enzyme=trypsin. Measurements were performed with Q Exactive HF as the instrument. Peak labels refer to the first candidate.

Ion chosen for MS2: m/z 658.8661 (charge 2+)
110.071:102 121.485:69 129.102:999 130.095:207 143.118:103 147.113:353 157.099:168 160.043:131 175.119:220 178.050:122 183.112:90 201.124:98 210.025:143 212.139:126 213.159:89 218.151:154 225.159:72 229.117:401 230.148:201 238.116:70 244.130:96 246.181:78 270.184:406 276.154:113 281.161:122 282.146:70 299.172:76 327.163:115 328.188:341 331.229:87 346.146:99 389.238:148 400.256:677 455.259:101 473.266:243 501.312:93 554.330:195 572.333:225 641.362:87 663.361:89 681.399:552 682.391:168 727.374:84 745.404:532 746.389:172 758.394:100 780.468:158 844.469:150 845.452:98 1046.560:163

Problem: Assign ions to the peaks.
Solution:
m/z 129.102: a2
m/z 147.113: y1
m/z 157.099: b2
m/z 212.139: int. TK-H2O
m/z 230.148: int. TK
m/z 244.130: b3
m/z 246.181: y2
m/z 327.163: b4-H2O
m/z 346.146: int. PM[Oxidation]T
m/z 400.256: y4
m/z 455.259: b5-H2O
m/z 473.266: b5
m/z 501.312: y5
m/z 554.330: b6-H2O
m/z 572.333: b6
m/z 681.399: y7-CH4SO
m/z 727.374: y7-H2O
m/z 745.404: y7
m/z 780.468: y8-CH4SO
m/z 844.469: y8

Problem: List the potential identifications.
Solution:
1. VGSTKVPM[Oxidation]TPGVK (prob. 0.99)

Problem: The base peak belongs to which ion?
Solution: m/z 129.102 is labelled a2, which refers to the first 2 residues (VG), charge 1+, minus CO.

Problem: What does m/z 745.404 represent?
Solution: That's y7 at m/z 745.404, in other words the last 7 residues (PMTPGVK), charge 1+.